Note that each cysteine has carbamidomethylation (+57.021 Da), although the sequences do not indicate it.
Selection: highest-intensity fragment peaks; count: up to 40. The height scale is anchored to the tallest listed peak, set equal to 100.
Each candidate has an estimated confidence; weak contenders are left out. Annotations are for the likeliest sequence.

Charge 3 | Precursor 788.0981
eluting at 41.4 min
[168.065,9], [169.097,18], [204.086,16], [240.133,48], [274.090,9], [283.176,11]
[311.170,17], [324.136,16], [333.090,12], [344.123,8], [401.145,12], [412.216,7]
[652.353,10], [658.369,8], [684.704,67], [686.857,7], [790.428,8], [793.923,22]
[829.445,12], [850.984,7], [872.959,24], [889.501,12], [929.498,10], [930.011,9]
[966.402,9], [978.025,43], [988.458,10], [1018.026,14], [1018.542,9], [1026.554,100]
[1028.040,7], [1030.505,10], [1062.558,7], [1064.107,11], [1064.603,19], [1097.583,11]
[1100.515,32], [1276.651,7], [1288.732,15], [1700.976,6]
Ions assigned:
169.10 b2
240.13 b3
283.18 a4
311.17 b4
658.37 y5
793.92 y13++
829.45 y14++
872.96 y15++
929.50 y16++
978.03 y17++
1026.55 y18++
1097.58 y20++
What it could be:
- PAAAPPLSAPNYPTISRPLICR | probable
Mods: only the fixed ones | Formula: C106H172N30O29S | Calculated monoisotopic mass: 2361.2627 Da | Bond coverage: 9 of 21 | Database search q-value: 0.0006 | Protein: Fibulin-5 (FBLN5, Q9UBX5) | Position in protein: 93-114 | Organism: Homo sapiens | Precursor neutral mass: 2361.272 Da | Stretches of unproven order: P1-A2, P10-R17, P18-R22

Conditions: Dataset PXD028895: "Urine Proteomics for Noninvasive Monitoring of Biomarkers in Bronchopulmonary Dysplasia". Taxon: Homo sapiens. The sample: material: urine; time: within 72 hours of birth; extract: MStern Blotting tryptic digest. Enzyme: trypsin. Instrument: Q Exactive (fragmentation by HCD).